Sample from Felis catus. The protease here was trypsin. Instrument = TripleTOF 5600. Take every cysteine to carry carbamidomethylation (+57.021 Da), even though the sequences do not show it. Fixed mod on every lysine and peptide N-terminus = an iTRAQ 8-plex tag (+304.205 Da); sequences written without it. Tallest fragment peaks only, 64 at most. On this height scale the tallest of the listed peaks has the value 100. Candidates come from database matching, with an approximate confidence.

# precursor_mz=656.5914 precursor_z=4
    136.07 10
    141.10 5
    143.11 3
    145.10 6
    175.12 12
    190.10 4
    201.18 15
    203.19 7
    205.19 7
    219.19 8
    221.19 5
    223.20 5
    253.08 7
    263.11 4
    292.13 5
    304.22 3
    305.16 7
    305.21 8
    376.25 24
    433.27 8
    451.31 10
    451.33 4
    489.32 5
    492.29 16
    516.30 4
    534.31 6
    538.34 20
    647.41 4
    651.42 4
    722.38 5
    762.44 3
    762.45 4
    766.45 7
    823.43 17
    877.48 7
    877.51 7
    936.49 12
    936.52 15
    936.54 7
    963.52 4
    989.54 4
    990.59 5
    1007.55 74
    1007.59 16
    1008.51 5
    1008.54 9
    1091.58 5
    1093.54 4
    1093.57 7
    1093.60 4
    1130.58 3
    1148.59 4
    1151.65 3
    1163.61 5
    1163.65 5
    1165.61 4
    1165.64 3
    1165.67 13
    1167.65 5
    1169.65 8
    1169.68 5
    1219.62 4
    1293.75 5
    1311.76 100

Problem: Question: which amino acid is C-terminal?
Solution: K (lysine).

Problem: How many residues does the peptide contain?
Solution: Peptide length = 18 residues.

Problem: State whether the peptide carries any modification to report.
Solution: None.

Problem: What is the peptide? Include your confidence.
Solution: QTIDNSQGAYQEAFDISK
Confidence: 99%

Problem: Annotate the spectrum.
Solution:
- 136.07: immonium Y
- 305.21: intact tag
- 433.27: b1
- 451.31: y1
- 516.30: b2-H2O
- 534.31: b2
- 538.34: y2
- 647.41: b3
- 651.42: y3
- 762.44: b4
- 766.45: y4
- 1091.58: b7
- 1130.58: b8-H2O
- 1148.59: b8
- 1219.62: b9

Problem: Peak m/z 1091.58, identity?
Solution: The peak at m/z 1091.58 is b7: the first 7 residues (QTIDNSQ), charge 1+.